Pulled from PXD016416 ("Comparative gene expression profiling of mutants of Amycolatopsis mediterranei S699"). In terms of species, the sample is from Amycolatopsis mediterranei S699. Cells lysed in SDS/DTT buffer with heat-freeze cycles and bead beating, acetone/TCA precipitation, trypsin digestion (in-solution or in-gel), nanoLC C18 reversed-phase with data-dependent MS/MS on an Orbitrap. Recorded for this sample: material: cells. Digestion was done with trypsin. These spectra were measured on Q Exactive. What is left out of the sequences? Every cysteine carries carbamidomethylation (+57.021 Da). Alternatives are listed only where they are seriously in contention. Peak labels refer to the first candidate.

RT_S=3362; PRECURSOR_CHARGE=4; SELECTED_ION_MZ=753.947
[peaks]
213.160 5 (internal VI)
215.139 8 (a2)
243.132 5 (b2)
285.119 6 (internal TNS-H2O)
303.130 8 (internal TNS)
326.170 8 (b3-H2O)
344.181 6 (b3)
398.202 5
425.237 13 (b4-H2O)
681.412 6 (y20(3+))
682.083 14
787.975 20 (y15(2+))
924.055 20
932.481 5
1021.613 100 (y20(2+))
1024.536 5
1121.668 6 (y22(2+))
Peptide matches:
1. ELTVITNSIPVASILATRPGITLHILGGR | low, 60%
Observed mass: 3011.759 Da